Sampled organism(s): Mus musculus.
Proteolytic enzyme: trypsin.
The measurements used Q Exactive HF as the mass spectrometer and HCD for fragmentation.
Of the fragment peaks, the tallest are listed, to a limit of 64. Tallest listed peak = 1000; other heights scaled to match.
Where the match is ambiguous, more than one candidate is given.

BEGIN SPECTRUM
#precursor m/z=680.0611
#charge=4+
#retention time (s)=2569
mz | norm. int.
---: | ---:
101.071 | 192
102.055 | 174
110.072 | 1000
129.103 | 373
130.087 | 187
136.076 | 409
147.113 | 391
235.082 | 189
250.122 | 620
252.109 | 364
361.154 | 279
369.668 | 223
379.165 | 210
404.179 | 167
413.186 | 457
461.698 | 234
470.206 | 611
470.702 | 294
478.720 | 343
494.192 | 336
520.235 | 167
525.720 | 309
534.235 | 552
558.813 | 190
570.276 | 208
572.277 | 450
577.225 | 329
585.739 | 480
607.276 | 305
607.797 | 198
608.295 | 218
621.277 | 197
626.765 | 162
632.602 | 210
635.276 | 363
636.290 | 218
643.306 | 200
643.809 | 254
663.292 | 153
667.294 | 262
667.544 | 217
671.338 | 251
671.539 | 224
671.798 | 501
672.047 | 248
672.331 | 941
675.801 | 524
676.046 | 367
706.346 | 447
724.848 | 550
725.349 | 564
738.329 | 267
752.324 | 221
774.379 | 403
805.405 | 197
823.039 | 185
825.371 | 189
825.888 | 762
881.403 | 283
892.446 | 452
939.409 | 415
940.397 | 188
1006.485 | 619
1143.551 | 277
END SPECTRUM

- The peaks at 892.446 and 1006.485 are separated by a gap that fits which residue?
  The spacing comes out at 114.039. That corresponds to asparagine (N), residue mass 114.043.

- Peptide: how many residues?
  24 residues in total.

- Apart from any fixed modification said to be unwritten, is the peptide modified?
  No reportable modification.

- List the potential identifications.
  {"NHRESNSNQCVYAAHNSVVIDECK": "99%"}

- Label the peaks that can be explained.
  m/z 147.113: y1
m/z 250.122: y2
m/z 379.165: y3
m/z 494.192: y4
m/z 607.276: y5
m/z 706.346: y6
m/z 805.405: y7
m/z 892.446: y8
m/z 1006.485: y9
m/z 1143.551: y10
m/z 572.277: y10^2
m/z 607.797: y11^2
m/z 724.848: y13^2
m/z 774.379: y14^2
m/z 825.888: y15^2
m/z 252.109: b2
m/z 738.329: b6
m/z 369.668: b6^2
m/z 413.186: b7^2
m/z 939.409: b8
m/z 470.206: b8^2
m/z 534.235: b9^2
m/z 585.739: b10^2
m/z 635.276: b11^2
m/z 752.324: b13^2
m/z 129.103: y1-H2O
m/z 130.087: y1-NH3
m/z 361.154: y3-H2O
m/z 881.403: y16-NH3^2
m/z 235.082: b2-NH3
m/z 404.179: b7-H2O^2
m/z 461.698: b8-NH3^2
m/z 525.720: b9-NH3^2
m/z 577.225: b10-NH3^2
m/z 626.765: b11-NH3^2
m/z 675.801: prec-NH3^4
m/z 101.071: Imm-Q
m/z 102.055: Imm-E
m/z 110.072: Imm-H
m/z 136.076: Imm-Y
m/z 608.295: y11^2 13C
m/z 725.349: y13^2 13C